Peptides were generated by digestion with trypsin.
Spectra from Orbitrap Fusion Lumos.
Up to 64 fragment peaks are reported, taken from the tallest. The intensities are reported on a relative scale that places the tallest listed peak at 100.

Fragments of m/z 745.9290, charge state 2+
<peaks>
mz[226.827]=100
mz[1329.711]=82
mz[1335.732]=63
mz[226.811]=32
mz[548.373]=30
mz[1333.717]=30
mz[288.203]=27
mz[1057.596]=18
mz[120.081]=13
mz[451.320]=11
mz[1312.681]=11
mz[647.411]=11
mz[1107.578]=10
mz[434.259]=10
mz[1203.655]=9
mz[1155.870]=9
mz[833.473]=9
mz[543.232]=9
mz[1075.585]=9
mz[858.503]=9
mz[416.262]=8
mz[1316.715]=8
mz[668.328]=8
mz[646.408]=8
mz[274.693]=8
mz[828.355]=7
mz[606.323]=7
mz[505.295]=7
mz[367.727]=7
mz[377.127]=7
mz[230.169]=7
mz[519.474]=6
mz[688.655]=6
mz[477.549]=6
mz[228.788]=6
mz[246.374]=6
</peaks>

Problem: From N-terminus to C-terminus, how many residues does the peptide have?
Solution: It has 10 residues.

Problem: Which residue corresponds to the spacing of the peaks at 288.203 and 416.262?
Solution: The spacing comes out at 128.059. That corresponds to glutamine (Q), residue mass 128.059.

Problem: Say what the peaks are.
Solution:
| m/z | ion |
|---|---|
| 288.20 | y2 |
| 416.26 | y3 |
| 434.26 | b1 |
| 505.30 | b2 |
| 833.47 | b5 |
| 858.50 | y7 |
| 1057.60 | y9 |
| 1075.59 | b7 |
| 1203.66 | b8 |
| 1316.72 | b9 |

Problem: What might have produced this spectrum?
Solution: [TMTpro]-EAQSLLEQIR
P(correct): 99%

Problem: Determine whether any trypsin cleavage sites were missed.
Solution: None.